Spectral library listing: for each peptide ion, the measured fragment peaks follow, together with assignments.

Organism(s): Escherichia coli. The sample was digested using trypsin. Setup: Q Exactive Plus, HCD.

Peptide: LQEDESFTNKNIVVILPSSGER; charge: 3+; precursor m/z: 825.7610
[175.1185, 440] y_1
[185.1654, 390] internal-IV-CO
[199.1435, 246] internal-VV
[199.1806, 413] internal-IL-CO
[200.1389, 210]
[213.1596, 421] internal-IV
[225.1237, 452] b_2-NH3
[227.1754, 381] internal-IL
[235.1185, 229]
[242.1502, 1550] b_2
[258.1081, 229] internal-QE
[316.6536, 707] y_6(2+)
[371.1927, 429] b_3
[373.1949, 214] y_7(2+)
[486.2188, 249] b_4
[535.2454, 359] y_5
[614.2850, 232] y_6-H2O
[615.2681, 499] b_5
[632.3000, 9999] y_6
[639.8021, 235]
[644.7938, 248] b_11-H2O(2+)
[653.8007, 888] b_11(2+)
[670.3950, 356]
[676.3199, 360]
[687.8295, 258]
[688.3198, 228]
[693.3196, 240]
[694.3286, 381]
[696.3442, 1289]
[701.3342, 199] b_12-H2O(2+)
[701.8297, 303] b_12-NH3(2+)
[702.3101, 188]
[703.3351, 411]
[710.3381, 1222] b_12(2+)
[737.3661, 315]
[745.3839, 3059] y_7
[749.3591, 302]
[750.8687, 262] b_13-H2O(2+)
[751.3644, 355] b_13-NH3(2+)
[752.8668, 260]
[759.8762, 926] b_13(2+)
[769.4535, 186]
[779.3624, 298]
[797.3674, 515]
[800.4069, 186] b_14-H2O(2+)
[800.8982, 249] b_14-NH3(2+)
[807.3513, 671]
[809.4071, 548] b_14(2+)
[858.4674, 3393] y_8
[950.4064, 211] b_8
[957.5363, 4174] y_9
[1024.8406, 197]
[1056.6038, 1947] y_10
[1065.4497, 263]
[1117.5668, 597] y_20(2+)
[1118.5562, 223]
[1169.6884, 188] y_11
[1178.5300, 217]
[1192.5432, 240] b_10
[1283.7280, 270] y_12
[1306.5830, 519] b_11
[1419.6713, 491] b_12
[1518.7610, 359]
[1617.8101, 276] b_14
Chance of being right: 0.99

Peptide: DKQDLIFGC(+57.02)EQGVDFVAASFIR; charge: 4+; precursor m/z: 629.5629
[175.1187, 1379] y_1
[183.1487, 368]
[187.1075, 3235]
[199.1801, 1483] internal-LI-CO
[201.1234, 290]
[207.1116, 303]
[215.1022, 3728]
[226.1177, 300] b_2-H2O
[227.1752, 1409] internal-LI
[235.1074, 964] b_4-H2O(2+)
[263.1016, 349] internal-DF
[272.1238, 715] internal-GVD
[283.1654, 314]
[286.1388, 272]
[288.2027, 724] y_2
[323.6876, 269] y_6-H2O(2+)
[328.1863, 5615]
[347.1027, 255] internal-GC(+57.02)E
[357.1765, 768] internal-QDL
[362.1712, 300] internal-VDF
[372.1864, 299] b_3
[435.2711, 1537] y_3
[441.2699, 2778]
[475.1590, 301] internal-GC(+57.02)EQ
[476.2848, 1484]
[485.2681, 246] internal-KQDL
[487.2144, 804] b_4
[494.1735, 270]
[494.2624, 274]
[494.7619, 668]
[495.2625, 685]
[522.3021, 5717] y_4
[554.3568, 856]
[583.2816, 282]
[591.3099, 2912]
[593.3401, 6132] y_5
[600.2994, 2614] b_5
[603.2644, 275]
[622.2236, 615]
[646.3557, 751]
[664.3757, 9999] y_6
[685.3901, 507] a_6
[695.3768, 313] b_6-H2O
[704.3922, 5039]
[713.3809, 3994] b_6
[746.2789, 834]
[763.4449, 1313] y_7
[777.3740, 366]
[817.3308, 329]
[817.4765, 6298]
[860.4406, 1551] b_7
[861.4578, 314]
[892.4810, 265]
[893.3412, 1843]
[910.5113, 896] y_8
[930.5609, 4824]
[987.5175, 785]
[988.5375, 1283]
[989.5225, 1489]
[1006.4251, 381]
[1025.5366, 1643] y_9
[1043.6461, 1374]
[1181.6274, 720] y_11
[1309.6827, 251] y_12
Chance of being right: 0.99

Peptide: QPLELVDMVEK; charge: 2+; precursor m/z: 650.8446
[96.8186, 960]
[101.0711, 835] a_1
[102.0554, 1247] imm(E)
[104.0532, 1348] imm(M)
[110.0714, 785]
[120.0808, 1498]
[129.1021, 2387] y_1-H2O
[130.0865, 1556] y_1-NH3
[136.0755, 1220]
[143.1178, 1728]
[145.0973, 1077]
[147.1127, 2401] y_1
[159.0914, 1658]
[171.1127, 1734]
[173.0920, 2363]
[175.1184, 1323]
[181.0960, 1035]
[197.1285, 845]
[199.1803, 951]
[208.1079, 2137] b_2-H2O
[209.0916, 1689] b_2-NH3
[215.1393, 1059] internal-LE-CO
[227.1751, 1326]
[229.1178, 846] internal-VE
[243.1336, 4726] internal-LE
[258.1450, 1329] y_2-H2O
[276.1549, 1800] y_2
[286.1763, 1496]
[294.1822, 1445]
[299.1731, 995]
[303.1773, 859]
[339.2024, 701] b_3
[356.2183, 694] internal-LEL
[357.2135, 1269] y_3-H2O
[367.2344, 1027]
[370.2071, 698]
[375.2244, 680] y_3
[451.2182, 2732] b_4-NH3
[506.2652, 1387] y_4
[515.2554, 854]
[518.2910, 1254]
[564.3008, 970] b_5-NH3
[605.3049, 1387]
[621.2891, 3056] y_5
[633.3151, 1355]
[641.8389, 9999] parent-H2O(2+)
[715.4141, 740]
[718.3874, 1127]
[720.3586, 3755] y_6
[777.4137, 1621] b_7-H2O
[819.4016, 1838]
[829.4484, 1076]
[830.4497, 1849]
[831.4722, 1404]
[833.4417, 4455] y_7
[908.4432, 1413]
[943.5356, 1341]
[960.4937, 740]
[962.4811, 1531] y_8
[1007.5270, 1061] b_9-H2O
[1014.5671, 1276]
[1030.5624, 1092]
[1075.5618, 1367] y_9
[1136.5709, 993] b_10-H2O
Chance of being right: 0.99

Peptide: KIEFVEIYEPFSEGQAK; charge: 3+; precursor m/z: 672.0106
[147.1130, 662] y_1
[157.1339, 480]
[185.1294, 409]
[197.1283, 610]
[201.1236, 2986] y_2-NH3
[215.1393, 1400] internal-IE-CO
[217.1338, 1715] internal-PF-CO
[218.1520, 492] y_2
[227.1023, 340] internal-EP
[229.1184, 4018]
[234.1445, 347]
[243.1342, 1009] internal-IE
[245.1284, 812] internal-PF
[249.1599, 358]
[260.1972, 499]
[265.1180, 643] internal-YE-CO
[276.0863, 351]
[293.1133, 1665] internal-YE
[300.1554, 3115]
[314.1714, 391]
[342.2037, 347] internal-VEI
[371.2290, 601] b_3
[376.1870, 353] internal-EFV
[385.2448, 448]
[403.2300, 1838] y_4
[413.2401, 406]
[432.2162, 4182] y_8(2+)
[443.2119, 393]
[460.2308, 896]
[505.2321, 327] internal-EFVE
[518.2997, 397] b_4
[532.2754, 787] y_5
[542.2795, 437]
[559.3464, 705]
[589.2855, 448]
[617.3657, 922] b_5
[618.3080, 599]
[619.3050, 4196] y_6
[644.3621, 555]
[646.2774, 439]
[688.3872, 1109]
[704.3127, 361]
[728.3992, 352] b_6-H2O
[746.4081, 3017] b_6
[766.3742, 2436] y_7
[801.4709, 1949]
[814.4684, 598]
[831.4989, 776] a_7
[835.3472, 783]
[841.4826, 388] b_7-H2O
[845.4077, 456] y_8-H2O
[859.4922, 4714] b_7
[863.4252, 9999] y_8
[930.5139, 2722]
[974.4590, 771] y_9-H2O
[992.4659, 901] y_9
[998.5461, 457]
[1022.5586, 1608] b_8
[1043.6003, 1165]
[1114.6355, 2851]
[1151.5962, 1433] b_9
[1155.5315, 576] y_10
[1193.4691, 347]
[1243.6825, 387]
Chance of being right: 0.99

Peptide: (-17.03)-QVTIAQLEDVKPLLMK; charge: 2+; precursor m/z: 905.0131
[129.1023, 1778] y_1-H2O
[130.0855, 970] y_1-NH3
[136.0751, 646]
[147.1124, 2035] y_1
[187.1437, 1485] internal-TI-CO
[200.1029, 1355] internal-AQ
[211.1418, 283] internal-PL
[214.1547, 361]
[215.1379, 371] internal-TI
[278.1526, 2895] y_2
[286.1750, 264] internal-TIA
[294.1458, 329] b_3-H2O
[294.1814, 726]
[312.1541, 2301] b_3
[313.1867, 1339] internal-IAQ
[316.1490, 267]
[324.2285, 779] internal-PLL
[371.1905, 385] internal-QLE
[379.2342, 2048]
[391.2362, 1216] y_3
[397.2433, 4663] a_4
[407.2282, 3137] b_4-H2O
[425.2381, 9999] b_4
[452.3239, 897] internal-KPLL
[486.2174, 637] internal-QLED
[496.2747, 9350] b_5
[496.3478, 286]
[513.3044, 558]
[557.2575, 757]
[561.1951, 1026]
[583.3623, 1473]
[593.3506, 330] y_10(2+)
[601.3724, 7294] y_5
[617.3260, 248]
[624.3331, 2181] b_6
[648.3763, 694] y_11-H2O(2+)
[648.8671, 800] y_11-NH3(2+)
[657.3747, 854] y_11(2+)
[675.3777, 382]
[692.8976, 2759] y_12(2+)
[728.2875, 247]
[729.4652, 2296] y_6
[737.4167, 2993] b_7
[749.4462, 309]
[799.9506, 275]
[828.5356, 2585] y_7
[896.5070, 316]
[926.5085, 266]
[943.5619, 2052] y_8
[968.9376, 299]
[981.4924, 345] b_9
[1054.6030, 763]
[1072.6022, 5029] y_9
[1072.8124, 268]
[1080.5498, 381] b_10
[1167.6573, 302]
[1185.6871, 5468] y_10
[1296.7244, 1782] y_11-NH3
[1313.7417, 2595] y_11
[1315.7345, 314]
[1384.7815, 3923] y_12
[1386.7721, 364]
[1395.5496, 353]
[1507.6084, 269]
Chance of being right: 0.99